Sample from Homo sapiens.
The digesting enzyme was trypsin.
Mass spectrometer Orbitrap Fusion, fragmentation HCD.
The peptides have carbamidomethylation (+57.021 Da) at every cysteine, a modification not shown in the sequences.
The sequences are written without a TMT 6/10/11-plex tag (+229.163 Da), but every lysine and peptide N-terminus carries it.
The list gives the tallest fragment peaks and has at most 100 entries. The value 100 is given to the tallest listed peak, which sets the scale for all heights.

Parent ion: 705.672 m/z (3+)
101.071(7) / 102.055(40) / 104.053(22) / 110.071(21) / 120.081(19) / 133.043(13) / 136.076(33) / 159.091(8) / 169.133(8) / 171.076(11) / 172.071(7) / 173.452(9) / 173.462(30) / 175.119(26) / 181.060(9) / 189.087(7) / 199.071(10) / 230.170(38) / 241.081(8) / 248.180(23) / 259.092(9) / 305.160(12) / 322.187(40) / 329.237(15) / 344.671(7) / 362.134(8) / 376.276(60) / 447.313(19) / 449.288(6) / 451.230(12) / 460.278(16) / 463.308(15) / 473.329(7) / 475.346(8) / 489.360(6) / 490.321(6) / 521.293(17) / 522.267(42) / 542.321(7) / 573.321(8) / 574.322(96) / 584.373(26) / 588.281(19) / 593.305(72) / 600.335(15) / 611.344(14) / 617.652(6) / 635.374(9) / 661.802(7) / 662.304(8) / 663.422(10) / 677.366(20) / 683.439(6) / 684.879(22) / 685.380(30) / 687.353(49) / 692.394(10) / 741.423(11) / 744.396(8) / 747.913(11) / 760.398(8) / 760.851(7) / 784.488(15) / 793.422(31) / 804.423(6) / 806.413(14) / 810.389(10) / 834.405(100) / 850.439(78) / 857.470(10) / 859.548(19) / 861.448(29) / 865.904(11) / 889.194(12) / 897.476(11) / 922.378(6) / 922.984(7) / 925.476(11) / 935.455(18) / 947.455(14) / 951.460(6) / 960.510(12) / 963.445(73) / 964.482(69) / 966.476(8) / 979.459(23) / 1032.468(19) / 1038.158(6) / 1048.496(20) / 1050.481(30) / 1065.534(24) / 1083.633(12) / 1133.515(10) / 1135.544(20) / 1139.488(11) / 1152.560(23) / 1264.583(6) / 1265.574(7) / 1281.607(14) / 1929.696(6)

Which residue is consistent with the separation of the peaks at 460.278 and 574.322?
The gap equals 114.044 and corresponds to asparagine (N), which has a residue mass of 114.043.

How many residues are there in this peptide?
17 residues.

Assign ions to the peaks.
175.119 is y1 +R | 322.187 is y2 +F | 451.230 is y3 +E | 522.267 is y4 +A | 593.305 is y5 +A | 793.422 is y7 +SL | 850.439 is y8 +G | 964.482 is y9 +N | 1065.534 is y10 +T | 1152.560 is y11 +S | 1281.607 is y12 +E | 329.237 is b1 +V | 460.278 is b2 +M | 574.322 is b3 +N | 834.405 is b5 +ME | 963.445 is b6 +E | 1050.481 is b7 +S | 1265.574 is b9 +TN | 305.160 is y2-NH3 | 947.455 is y9-NH3 | 1048.496 is y10-NH3 | 1135.544 is y11-NH3 | 1264.583 is y12-NH3 | 687.353 is b4-H2O | 1032.468 is b7-H2O | 1133.515 is b8-H2O | 806.413 is a5 | 935.455 is a6 | 171.076 is int(ST-H2O) | 172.071 is int(NG) | 189.087 is int(ST) | 241.081 is int(EE-H2O) | 259.092 is int(EE) | 102.055 is Imm-E | 104.053 is Imm-M | 120.081 is Imm-F | 230.170 is intact tag

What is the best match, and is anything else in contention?
1) VMNMEESTNGSLAAEFR (confidence 0.99)

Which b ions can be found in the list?
b1, b2, b3, b5, b6, b7 and b9.

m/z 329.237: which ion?
Identity of m/z 329.237: b1 - the first residue (V), charge 1+.

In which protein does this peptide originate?
Signal transducer and activator of transcription 1-alpha/beta (STAT1, P42224), residues 389 to 405.